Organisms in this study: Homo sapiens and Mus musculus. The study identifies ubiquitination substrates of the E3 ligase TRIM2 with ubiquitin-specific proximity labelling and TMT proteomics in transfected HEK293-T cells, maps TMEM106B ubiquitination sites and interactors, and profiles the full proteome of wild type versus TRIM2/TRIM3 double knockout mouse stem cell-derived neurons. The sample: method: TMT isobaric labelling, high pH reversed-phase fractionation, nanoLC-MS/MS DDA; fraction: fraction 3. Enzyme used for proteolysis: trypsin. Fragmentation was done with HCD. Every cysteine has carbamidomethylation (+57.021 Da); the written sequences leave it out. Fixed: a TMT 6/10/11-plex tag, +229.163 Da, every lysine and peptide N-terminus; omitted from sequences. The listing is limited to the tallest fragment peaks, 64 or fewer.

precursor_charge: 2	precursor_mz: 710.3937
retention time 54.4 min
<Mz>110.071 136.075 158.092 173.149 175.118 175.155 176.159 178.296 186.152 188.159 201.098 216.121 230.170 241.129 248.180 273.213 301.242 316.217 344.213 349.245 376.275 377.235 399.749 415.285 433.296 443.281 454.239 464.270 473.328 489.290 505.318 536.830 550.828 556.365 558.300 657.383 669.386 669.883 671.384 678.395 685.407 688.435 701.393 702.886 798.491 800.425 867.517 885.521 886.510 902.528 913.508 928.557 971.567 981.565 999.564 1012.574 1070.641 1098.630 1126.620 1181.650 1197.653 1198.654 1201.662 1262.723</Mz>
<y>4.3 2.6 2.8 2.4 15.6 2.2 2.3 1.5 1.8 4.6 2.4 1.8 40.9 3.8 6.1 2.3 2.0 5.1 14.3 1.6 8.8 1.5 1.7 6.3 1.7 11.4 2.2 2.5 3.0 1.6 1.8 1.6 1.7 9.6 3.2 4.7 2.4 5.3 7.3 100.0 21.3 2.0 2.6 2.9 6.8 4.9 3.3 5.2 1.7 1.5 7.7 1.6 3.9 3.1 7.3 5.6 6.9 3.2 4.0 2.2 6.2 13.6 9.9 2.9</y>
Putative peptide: NVLELSNVM[+15.9949]R (99%)
Modifications: oxidation on M9; Theoretical neutral mass: 1418.7754 Da; Precursor mass error: -1.8 ppm; Cleavages seen: 9 of 9; Order not shown by the fragments: none
Fragment ions: y1 (175.118); b1 (344.213); b2 (443.281); b3 (556.365); b4 (685.407); b5 (798.491); b6 (885.521); b7 (999.564); b8 (1098.630); y1-NH3 (158.092); y5-CH4SO (558.300); y6-CH4SO (671.384); y7-CH4SO (800.425); y8-CH4SO (913.508); y9-CH4SO (1012.574); b6-H2O (867.517); a1 (316.217); a2 (415.285); a7 (971.567); a8 (1070.641); precursor-CH4SO^2+ (678.395); precursor-H2O^2+ (701.393); tag ion (230.170)